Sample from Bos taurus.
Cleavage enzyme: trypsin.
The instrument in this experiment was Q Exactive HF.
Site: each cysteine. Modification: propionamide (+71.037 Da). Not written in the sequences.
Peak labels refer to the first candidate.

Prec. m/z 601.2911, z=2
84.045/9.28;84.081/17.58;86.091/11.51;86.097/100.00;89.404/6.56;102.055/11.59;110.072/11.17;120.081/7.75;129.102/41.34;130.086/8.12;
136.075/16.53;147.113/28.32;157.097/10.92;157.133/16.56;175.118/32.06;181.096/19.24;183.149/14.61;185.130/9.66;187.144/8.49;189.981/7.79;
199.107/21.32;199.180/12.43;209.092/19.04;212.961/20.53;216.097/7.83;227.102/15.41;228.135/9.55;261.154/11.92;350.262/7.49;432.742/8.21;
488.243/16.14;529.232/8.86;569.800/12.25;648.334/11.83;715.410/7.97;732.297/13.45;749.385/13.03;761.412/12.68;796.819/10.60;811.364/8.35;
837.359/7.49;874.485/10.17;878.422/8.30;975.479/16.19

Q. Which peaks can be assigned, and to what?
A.
mz,ion
147.11,y1+ +K
648.33,y6+
749.39,y7+ +T
878.42,y8+ +E
975.48,y9+ +P
488.24,y9++
227.10,b2+ +EP
129.10,y1-H2O+
130.09,y1-NH3+
209.09,b2-H2O+
102.06,a1+
199.11,a2+
84.05,imm E-H2O
84.08,imm K-NH3

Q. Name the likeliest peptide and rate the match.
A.
#1 EPPETGMDVVK, confident

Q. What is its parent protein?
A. Phosphoribosylformylglycinamidine synthase (PFAS, F1N4K1), residues 470 to 480.

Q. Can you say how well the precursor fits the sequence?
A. With a calculated m/z of 601.2921, the error comes to -1.7 ppm.

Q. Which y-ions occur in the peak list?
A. y1, y6, y7, y8 and y9.